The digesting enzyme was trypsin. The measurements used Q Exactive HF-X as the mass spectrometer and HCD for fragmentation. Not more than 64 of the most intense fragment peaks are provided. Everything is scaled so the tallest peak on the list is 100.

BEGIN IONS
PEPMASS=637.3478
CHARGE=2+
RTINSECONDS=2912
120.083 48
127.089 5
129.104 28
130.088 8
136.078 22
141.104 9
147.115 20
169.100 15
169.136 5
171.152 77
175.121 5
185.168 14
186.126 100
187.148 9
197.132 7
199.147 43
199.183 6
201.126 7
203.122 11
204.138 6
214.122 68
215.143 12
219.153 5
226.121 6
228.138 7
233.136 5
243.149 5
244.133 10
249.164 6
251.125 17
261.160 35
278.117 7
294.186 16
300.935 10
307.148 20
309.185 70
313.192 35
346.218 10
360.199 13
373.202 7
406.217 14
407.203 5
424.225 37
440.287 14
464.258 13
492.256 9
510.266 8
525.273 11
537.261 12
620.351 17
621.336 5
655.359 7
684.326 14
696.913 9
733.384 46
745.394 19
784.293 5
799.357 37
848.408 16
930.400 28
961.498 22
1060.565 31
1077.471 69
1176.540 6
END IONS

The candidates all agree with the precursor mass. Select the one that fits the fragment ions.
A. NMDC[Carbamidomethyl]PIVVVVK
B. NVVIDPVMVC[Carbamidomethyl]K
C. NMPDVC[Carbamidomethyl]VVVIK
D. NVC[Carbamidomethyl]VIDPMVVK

B, NVVIDPVMVC[Carbamidomethyl]K.

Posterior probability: 99%
Ions assigned:
| m/z | ion |
|---|---|
| 129.104 | y1-H2O+ |
| 130.088 | y1-NH3+ |
| 147.115 | y1+ |
| 186.126 | a2+ |
| 214.122 | b2+ |
| 307.148 | y2+ |
| 313.192 | b3+ |
| 406.217 | y3+ |
| 537.261 | y4+ |
| 620.351 | b6-H2O+ |
| 621.336 | b6-NH3+ |
| 733.384 | y6+ |
| 848.408 | y7+ |
| 961.498 | y8+ |
| 1060.565 | y9+ |
Probably mixed in: VVFMDSSTDFK [z=2] - b2+ 199.147, y2+ 294.186, b3+ 346.218, y4+ 510.266, y6+ 684.326, y7+ 799.357, y8+ 930.400, y9+ 1077.471, y10+ 1176.540